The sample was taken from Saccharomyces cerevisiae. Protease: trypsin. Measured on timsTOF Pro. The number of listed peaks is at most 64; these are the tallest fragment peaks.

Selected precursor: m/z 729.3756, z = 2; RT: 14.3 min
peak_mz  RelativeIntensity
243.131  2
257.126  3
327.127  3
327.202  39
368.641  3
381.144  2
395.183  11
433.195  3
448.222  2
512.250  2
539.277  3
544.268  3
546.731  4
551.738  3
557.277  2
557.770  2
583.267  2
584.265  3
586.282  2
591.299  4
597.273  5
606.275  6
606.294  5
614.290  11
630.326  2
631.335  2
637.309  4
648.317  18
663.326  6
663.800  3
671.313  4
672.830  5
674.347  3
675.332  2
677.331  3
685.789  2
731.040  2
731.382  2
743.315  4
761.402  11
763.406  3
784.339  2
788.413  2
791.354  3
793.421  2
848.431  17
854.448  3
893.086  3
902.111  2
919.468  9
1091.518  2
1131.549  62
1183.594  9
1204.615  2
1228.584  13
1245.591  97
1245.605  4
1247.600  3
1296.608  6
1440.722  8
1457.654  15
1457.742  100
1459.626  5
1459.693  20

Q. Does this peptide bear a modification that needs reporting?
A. None to report.

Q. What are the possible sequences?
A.
  IVNPDASLGSDELK (confidence 99%)

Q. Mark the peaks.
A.
243.131  int(EL)
327.127  int(NPD)
327.202  b3
539.277  b5
557.277  y11-H2O(2+)
557.770  y11-NH3(2+)
591.299  y5
614.290  y12-H2O(2+)
648.317  y6
672.830  y13(2+)
761.402  y7
848.431  y8
919.468  y9
1131.549  y11
1245.591  y12
1457.742  p

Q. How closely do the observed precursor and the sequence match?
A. The computed m/z is 729.3777; the error is therefore -2.9 ppm.

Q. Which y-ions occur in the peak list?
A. y5, y6, y7, y8, y9, y11, y12 and y13.